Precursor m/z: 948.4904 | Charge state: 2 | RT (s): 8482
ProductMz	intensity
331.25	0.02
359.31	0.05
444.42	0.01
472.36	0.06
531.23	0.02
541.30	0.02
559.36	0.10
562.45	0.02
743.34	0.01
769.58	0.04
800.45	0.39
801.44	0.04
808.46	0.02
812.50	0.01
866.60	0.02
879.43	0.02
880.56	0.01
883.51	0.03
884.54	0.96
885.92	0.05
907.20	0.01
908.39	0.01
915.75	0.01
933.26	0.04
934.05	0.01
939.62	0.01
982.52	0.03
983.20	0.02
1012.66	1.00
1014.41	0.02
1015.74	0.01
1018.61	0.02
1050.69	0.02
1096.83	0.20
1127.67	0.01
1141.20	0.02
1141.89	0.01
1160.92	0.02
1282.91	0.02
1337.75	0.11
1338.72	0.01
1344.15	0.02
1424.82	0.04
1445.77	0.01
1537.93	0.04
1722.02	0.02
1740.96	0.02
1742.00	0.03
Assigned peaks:
* 331.25 = a1
* 359.31 = b1
* 444.42 = a2
* 472.36 = b2
* 559.36 = b3
* 769.58 = b5
* 800.45 = y5
* 801.44 = y5 13C
* 866.60 = b6-H2O
* 884.54 = b6
* 1012.66 = y7
* 1096.83 = b8
* 1337.75 = y10
* 1338.72 = y10 13C
* 1424.82 = y11
* 1445.77 = b10
* 1537.93 = y12
Suggested sequence: [TMT6plex]-ELSPLDPDWYYIR - 0.99
Mods: a TMT 6/10/11-plex tag on the N-terminus
Molecular formula: C87[13C]4H131N18[15N]O25
Theoretical neutral mass: 1894.9668 Da
Share of listed intensity explained: 84%
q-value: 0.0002
Protein's organism: Paratrimastix pyriformis
Precursor neutral mass: 1894.966 Da
Residues the ladder does not order: P4-L5, P7-D8, W9-Y10, Y11-R13

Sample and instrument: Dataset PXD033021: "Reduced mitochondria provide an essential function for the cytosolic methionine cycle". Origin (species): Paratrimastix pyriformis. Sample details: material: cells; tmt channels: differential centrifugation subcellular fractions (LOPIT). The proteins were cleaved with trypsin. MS/MS on Orbitrap Fusion, fragmentation by CID. Expect fragment mass errors of up to 0.5 m/z.